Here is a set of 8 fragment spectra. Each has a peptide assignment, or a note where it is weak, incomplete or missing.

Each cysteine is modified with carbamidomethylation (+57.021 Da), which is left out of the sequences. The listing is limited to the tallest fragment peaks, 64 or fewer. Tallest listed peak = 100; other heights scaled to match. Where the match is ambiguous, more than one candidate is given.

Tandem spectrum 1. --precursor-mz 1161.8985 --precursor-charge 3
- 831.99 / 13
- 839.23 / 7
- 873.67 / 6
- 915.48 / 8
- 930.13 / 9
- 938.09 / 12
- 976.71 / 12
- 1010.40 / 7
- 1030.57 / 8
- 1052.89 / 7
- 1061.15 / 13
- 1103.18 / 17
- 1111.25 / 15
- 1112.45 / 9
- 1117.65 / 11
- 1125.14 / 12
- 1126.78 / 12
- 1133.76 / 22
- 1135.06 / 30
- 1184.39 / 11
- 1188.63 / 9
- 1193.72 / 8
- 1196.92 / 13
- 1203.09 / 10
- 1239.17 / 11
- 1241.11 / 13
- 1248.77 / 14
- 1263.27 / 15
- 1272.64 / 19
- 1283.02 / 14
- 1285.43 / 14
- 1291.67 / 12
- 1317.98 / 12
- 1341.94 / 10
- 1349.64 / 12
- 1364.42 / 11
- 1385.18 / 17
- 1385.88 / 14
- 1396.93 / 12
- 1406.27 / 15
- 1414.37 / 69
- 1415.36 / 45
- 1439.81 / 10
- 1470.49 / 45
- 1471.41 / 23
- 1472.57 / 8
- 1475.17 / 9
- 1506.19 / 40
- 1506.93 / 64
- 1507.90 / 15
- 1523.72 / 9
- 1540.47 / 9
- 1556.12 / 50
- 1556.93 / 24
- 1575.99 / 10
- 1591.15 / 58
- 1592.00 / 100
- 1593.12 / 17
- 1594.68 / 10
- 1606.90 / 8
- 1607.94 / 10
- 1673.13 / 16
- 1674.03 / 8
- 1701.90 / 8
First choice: HYAVAIGCEIVFFVPDREEDFASYTEFLR as its M+3 isotope (99%)
Share of listed intensity explained: 30% | Cleavages seen: 12 of 28 | Order taken from the database: H1-Y2, A3-V4, I6-G7, C8-E9, V11-V14, P15-R17, F21-A22, S23-E26, F27-R29
Peak assignments: 1506.93 y12 | 1591.15 y27++ | 1470.49 y24++ | 1506.19 y25++ | 1133.76 y9 | 1385.18 y22++ | 1248.77 y10 | 1241.11 y20++ | 1061.15 y17++ or y27+++ | 938.09 y15++ | 1184.39 y19++ | 1607.94 b14 isotope | 1523.72 b26++ | 1606.90 b14 | 915.48 y7

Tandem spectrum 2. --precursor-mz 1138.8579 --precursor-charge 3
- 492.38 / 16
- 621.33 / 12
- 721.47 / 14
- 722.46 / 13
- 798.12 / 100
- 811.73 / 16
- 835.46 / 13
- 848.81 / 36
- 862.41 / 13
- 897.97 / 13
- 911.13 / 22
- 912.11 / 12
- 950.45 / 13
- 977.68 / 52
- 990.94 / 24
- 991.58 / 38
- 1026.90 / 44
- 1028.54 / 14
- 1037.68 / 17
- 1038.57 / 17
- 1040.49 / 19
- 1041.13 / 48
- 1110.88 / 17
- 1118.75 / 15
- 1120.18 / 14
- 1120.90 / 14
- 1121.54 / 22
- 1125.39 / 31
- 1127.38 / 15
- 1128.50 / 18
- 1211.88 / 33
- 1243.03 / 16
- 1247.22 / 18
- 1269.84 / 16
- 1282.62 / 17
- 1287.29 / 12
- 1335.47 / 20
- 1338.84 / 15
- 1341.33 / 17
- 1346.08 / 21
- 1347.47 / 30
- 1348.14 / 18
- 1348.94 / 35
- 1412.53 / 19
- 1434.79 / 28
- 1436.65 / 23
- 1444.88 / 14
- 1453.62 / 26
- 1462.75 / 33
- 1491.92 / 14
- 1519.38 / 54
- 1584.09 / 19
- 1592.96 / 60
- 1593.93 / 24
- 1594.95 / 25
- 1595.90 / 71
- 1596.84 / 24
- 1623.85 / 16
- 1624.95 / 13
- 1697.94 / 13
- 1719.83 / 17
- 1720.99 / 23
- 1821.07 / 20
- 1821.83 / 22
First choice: ADDSGFQSNNLWVGS(fo)LTPETTESDLTELFGR (25%); or ADDSGFQSNNLWVGSLT(fo)PETTESDLTELFGR (15%)
Too few site-determining ions to place the modification firmly.
Peak assignments for the leading candidate: 798.12 y14++ | 848.81 y15++ | 1125.39 b21++ | 1434.79 b13 | 1594.95 y14 | 990.94 y18++ | 1720.99 b16 isotope | 1121.54 a11 | 911.13 b17++ | 1335.47 b12 | 1040.49 y19++ | 1247.22 y22++ | 1348.14 y24++ | 1719.83 b16 | 1037.68 y9 | 492.38 y4 | 721.47 b7 | 835.46 y7 | 950.45 y8 | 621.33 y5

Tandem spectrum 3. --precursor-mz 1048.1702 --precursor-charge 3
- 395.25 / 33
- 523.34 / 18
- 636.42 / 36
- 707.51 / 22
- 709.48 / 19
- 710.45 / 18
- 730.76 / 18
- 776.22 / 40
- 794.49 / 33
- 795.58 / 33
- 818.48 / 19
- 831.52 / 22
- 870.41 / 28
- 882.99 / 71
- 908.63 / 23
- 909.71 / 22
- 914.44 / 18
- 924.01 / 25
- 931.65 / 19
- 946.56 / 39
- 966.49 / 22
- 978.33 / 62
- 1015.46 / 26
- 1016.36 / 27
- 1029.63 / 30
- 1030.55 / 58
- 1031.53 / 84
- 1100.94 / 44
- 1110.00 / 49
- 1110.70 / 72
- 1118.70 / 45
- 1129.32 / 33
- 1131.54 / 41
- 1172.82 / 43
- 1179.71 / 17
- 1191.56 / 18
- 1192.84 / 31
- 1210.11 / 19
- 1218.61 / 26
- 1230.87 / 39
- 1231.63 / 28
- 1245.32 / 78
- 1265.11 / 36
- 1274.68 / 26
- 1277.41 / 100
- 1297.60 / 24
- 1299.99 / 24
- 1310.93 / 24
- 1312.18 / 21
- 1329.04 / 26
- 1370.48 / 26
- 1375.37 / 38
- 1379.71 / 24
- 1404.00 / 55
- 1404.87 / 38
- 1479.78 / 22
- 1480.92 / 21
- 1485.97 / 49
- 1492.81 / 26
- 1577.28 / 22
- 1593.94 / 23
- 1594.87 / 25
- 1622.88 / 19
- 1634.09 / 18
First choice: N(deam)GDPIVLCFVDFTNPACAATALSALQGYR (85%)
Share of listed intensity explained: 30% | Cleavages seen: 13 of 28 | Order taken from the database: N1-G2, D3-P4, I5-C8, F9-F12, P15-T20, G27-R29
Peak assignments: 1245.32 b24-H2O++ | 882.99 y17++ | 978.33 y9 | 1485.97 y27++ | 1118.70 b21++ | 636.42 y5 | 794.49 y7 | 395.25 y3 | 870.41 b8 | 1218.61 b23++ | 1594.87 b14 isotope | 1379.71 y25++ | 1310.93 b25++ | 1593.94 b14 | 1479.78 b13 | 707.51 y6 | 1480.92 b13 isotope | 523.34 y4

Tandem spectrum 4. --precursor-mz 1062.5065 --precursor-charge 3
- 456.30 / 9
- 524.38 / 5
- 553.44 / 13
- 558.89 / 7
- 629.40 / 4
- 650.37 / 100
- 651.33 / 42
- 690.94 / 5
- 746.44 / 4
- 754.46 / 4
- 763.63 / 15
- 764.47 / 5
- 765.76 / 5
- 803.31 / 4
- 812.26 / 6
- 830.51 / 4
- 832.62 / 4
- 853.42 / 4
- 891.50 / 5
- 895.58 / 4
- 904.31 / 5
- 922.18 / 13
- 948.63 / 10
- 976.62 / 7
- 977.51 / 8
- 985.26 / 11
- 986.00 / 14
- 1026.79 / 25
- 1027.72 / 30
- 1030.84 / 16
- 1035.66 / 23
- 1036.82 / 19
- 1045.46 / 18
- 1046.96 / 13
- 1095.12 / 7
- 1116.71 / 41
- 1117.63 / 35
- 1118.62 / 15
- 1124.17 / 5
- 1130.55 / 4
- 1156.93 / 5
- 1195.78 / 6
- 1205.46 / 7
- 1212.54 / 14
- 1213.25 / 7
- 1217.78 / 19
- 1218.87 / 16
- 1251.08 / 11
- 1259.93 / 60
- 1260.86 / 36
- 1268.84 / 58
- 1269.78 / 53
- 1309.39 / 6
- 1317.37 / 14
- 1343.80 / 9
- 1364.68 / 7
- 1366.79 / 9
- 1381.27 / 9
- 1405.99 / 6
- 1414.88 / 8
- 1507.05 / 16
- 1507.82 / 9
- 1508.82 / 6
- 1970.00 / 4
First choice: TVHDASNQSFQQYGNQYTPAGQLPPPPSR (99%)
Share of listed intensity explained: 59% | Cleavages seen: 14 of 28 | Termini: one end was not made by the enzyme | Order taken from the database: T1-A5, S6-Q8, S9-Q11, Y13-G14, N15-Q16, P19-A20, P26-R29
Peak assignments: 650.37 y6 | 1259.93 b23-H2O++ | 1268.84 b23++ | 651.33 y6 isotope | 1116.71 y11 | 1117.63 y11 isotope | 1026.79 b18-H2O++ | 1035.66 b18++ | 1217.78 y12 | 1218.87 y12 isotope | 763.63 y7 | 986.00 y18++ | 1317.37 b24++ | 922.18 y17++ | 553.44 y5 | 985.26 b17++ | 948.63 y9 | 1343.80 b12 | 456.30 y4 | 558.89 y11++ | 812.26 y15++ | 891.50 y8 | 524.38 b5 | 690.94 y13++ | 764.47 y7 isotope | 853.42 b8 | 830.51 b15-H2O++

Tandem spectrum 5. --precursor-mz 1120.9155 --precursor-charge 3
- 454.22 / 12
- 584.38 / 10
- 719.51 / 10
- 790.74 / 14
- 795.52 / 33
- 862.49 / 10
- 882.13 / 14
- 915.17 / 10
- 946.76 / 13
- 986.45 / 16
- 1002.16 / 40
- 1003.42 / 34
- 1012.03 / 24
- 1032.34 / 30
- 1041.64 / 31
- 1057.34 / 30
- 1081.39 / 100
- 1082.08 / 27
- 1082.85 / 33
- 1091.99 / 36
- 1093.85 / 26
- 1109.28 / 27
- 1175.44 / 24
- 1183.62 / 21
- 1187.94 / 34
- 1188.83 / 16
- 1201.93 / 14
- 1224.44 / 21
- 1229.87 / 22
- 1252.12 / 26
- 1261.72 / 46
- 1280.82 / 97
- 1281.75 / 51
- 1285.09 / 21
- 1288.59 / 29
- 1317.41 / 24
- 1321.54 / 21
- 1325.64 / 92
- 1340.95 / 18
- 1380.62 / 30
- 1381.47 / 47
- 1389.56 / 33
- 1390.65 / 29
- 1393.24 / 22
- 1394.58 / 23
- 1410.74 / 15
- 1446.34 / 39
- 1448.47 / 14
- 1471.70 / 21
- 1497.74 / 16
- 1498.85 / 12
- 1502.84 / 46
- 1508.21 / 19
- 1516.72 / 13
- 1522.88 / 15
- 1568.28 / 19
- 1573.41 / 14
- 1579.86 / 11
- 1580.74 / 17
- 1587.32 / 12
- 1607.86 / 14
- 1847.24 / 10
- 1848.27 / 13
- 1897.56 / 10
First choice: (ac)-WELLQQM(ox)NVGTRPINLEPIFQGYIDSLK (85%)
Share of listed intensity explained: 39% | Cleavages seen: 11 of 27 | Order taken from the database: W1-L4, Q6-M7, N8-V9, G10-R12, P13-N15, L16-E17, I19-Q21, G22-D25, S26-L27
Peak assignments: 1081.39 y19++ | 1280.82 y11 | 1325.64 y23++ | 1281.75 y11 isotope | 1002.16 y17++ or y26+++ | 1187.94 y21++ | 1389.56 y24++ | 795.52 y7 | 1252.12 y22-H2O++ | 1183.62 y10 | 1508.21 b25++ | 1497.74 b12-NH3 | 1522.88 y13 | 1607.86 b27++ | 1848.27 y16 isotope | 1498.85 b12-NH3 isotope | 1847.24 y16 | 584.38 b4 | 915.17 y16-H2O++

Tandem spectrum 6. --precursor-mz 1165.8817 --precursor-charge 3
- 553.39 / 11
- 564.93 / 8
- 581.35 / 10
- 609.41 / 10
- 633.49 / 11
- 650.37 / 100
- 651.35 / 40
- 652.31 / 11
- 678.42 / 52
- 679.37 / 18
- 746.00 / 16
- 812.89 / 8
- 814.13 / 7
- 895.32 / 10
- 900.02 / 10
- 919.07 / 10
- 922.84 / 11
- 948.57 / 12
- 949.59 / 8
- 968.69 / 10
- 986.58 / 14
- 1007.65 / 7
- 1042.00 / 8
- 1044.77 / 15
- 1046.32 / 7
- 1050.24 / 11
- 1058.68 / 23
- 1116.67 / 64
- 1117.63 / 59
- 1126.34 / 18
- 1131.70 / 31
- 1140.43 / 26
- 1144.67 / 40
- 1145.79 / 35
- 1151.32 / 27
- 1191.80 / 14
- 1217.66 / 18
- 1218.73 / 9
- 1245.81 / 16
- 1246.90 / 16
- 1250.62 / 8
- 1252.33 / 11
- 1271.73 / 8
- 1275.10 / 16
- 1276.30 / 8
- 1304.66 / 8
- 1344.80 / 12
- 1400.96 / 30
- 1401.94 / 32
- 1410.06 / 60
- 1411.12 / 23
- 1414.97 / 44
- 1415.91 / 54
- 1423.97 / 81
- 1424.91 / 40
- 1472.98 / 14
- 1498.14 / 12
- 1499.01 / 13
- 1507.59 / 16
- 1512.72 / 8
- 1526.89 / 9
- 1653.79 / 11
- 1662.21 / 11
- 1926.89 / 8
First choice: (fo)-GPQTVHDASNQSFQQYGNQYTPAGQLPPPPSR (10%); or GPQT(fo)VHDASNQSFQQYGNQYTPAGQLPPPPSR (10%); or GPQTVHDASNQS(fo)FQQYGNQYTPAGQLPPPPSR (10%); or GPQTVHDAS(fo)NQSFQQYGNQYTPAGQLPPPPSR (5%)
Too few site-determining ions to place the modification firmly.
Peak assignments for the leading candidate: 650.37 y6 | 1423.97 b26++ | 1116.67 y11 | 651.35 y6 isotope | 1140.43 b20++ | 1058.68 b19++ | 1217.66 y12 | 1507.59 b14-H2O | 948.57 y9 | 1050.24 y19++ | 1653.79 b15 | 553.39 y5 | 900.02 b16-H2O++ | 609.41 y12++ | 1218.73 y12 isotope | 949.59 y9 isotope | 1250.62 b12 | 1007.65 a10

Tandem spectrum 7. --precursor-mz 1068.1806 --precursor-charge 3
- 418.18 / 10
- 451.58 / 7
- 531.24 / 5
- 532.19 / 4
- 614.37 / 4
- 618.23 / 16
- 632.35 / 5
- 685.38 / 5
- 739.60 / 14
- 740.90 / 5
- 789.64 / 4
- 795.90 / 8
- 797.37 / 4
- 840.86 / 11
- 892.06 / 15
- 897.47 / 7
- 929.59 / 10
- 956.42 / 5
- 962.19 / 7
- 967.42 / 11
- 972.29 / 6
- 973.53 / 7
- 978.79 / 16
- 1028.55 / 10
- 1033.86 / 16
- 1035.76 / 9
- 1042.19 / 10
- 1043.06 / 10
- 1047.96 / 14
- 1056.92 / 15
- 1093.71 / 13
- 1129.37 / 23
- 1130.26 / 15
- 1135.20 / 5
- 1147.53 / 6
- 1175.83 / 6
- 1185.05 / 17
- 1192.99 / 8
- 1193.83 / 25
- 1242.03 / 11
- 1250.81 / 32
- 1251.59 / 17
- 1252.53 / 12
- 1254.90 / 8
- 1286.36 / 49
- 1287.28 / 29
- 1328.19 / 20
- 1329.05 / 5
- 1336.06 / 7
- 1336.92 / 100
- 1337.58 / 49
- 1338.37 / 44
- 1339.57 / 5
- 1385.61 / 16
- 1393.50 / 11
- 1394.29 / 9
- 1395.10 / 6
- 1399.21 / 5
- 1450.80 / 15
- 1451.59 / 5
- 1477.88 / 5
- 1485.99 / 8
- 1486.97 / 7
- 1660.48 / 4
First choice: (fo)-FQNITADQATEYLSDKDFGESIVRPSSR (85%)
Share of listed intensity explained: 41% | Cleavages seen: 13 of 27 | Order taken from the database: F1-Q2, Y12-L13, S14-D15, K16-D17, F18-R28
Peak assignments: 1336.92 y24++ | 1286.36 y23++ | 1250.81 y22++ | 1129.37 y20++ | 978.79 y17++ | 618.23 y11++ | 739.60 y13++ | 1093.71 y19++ | 967.42 y26+++ | 1393.50 y25++ or b12-NH3 | 840.86 y15++ | 418.18 b3 | 1043.06 y18++ | 1192.99 y21++ | 795.90 y21+++ | 531.24 b4 | 685.38 b6-H2O | 632.35 b5 | 1477.88 y13 | 614.37 b5-H2O

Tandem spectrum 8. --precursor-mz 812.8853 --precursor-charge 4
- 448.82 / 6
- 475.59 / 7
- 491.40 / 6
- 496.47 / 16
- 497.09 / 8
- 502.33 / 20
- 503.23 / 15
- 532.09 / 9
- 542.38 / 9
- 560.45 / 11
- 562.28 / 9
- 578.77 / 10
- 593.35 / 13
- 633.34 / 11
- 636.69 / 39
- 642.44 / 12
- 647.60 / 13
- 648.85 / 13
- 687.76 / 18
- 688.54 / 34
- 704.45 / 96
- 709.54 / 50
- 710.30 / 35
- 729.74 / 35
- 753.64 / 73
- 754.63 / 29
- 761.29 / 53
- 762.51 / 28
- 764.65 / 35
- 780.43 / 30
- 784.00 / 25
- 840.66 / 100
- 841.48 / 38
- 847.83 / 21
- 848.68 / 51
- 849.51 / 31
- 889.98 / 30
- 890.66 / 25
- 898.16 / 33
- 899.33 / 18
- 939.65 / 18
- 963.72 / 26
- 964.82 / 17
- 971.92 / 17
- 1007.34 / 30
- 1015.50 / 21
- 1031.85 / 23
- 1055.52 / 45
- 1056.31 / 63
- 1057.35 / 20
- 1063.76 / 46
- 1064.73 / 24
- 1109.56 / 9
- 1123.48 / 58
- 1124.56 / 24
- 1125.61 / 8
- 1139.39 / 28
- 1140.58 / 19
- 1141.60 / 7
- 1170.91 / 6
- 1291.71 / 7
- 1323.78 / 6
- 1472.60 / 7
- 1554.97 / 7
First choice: (ac)-SRTDM(ox)FNNDPSFVSSPHSTGIPGSMRPLR (65%); or (ac)-SRTDMFNNDP(ox)SFVSSPHSTGIPGSMRPLR (5%)
Too few site-determining ions to place the modification firmly.
Peak assignments for the leading candidate: 840.66 y16++ | 704.45 y20+++ | 753.64 y14++ | 1055.52 y20++ | 636.69 y12++ or y18-H2O+++ | 780.43 y22+++ | 889.98 y17++ | 1007.34 y19++ or b8-NH3 | 1139.39 b9 | 963.72 y18++ | 502.33 b4 | 1140.58 b9 isotope | 542.38 y10++ | 1291.71 y24-H2O++ | 1323.78 b11

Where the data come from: The sample was sourced from Arabidopsis thaliana. Proteins were digested with trypsin. Mass spectrometer: LTQ Orbitrap Velos. Fragment masses are of low resolution, good to about 0.5 m/z.